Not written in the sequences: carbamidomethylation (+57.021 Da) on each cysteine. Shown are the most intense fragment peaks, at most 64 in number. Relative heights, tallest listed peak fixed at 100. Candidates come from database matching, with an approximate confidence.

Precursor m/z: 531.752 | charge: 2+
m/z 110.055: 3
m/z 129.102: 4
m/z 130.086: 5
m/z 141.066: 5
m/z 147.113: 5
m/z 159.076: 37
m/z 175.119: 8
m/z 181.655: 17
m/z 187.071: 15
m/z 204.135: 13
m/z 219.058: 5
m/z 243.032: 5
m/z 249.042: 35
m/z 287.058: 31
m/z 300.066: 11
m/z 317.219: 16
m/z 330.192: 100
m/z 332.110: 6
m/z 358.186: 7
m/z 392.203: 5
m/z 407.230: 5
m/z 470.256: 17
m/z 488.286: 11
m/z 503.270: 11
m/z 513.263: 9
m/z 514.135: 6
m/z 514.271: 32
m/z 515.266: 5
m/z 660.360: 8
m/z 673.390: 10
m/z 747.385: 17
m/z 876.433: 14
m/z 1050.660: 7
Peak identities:
y1 +K	147.113
y2 +G	204.135
y3 +L	317.219
y6 +DEV	660.360
y7 +S	747.385
y8 +E	876.433
b2 +DA	187.071
y1-H2O	129.102
y1-NH3	130.086
a2	159.076
int. ESD	332.110
Putative peptide: DAESDEVLGK (prob. 0.99)
Mods: none
Calculated mass: 1061.4877 Da
Bond coverage: 6 of 9
Protein: Integration host factor (mihF, P71658)
Protein's organism: Mycobacterium tuberculosis
Measured neutral mass: 1061.489 Da
Order taken from the database: D1-A2, D5-V7

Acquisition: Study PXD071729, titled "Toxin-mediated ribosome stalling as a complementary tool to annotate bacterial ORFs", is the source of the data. The sample was prepared from Mycobacterium tuberculosis H37Rv. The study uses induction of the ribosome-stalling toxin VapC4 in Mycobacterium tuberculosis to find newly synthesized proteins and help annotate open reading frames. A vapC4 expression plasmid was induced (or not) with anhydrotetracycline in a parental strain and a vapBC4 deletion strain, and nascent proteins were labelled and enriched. The protease here was trypsin. Data acquired on Orbitrap Eclipse.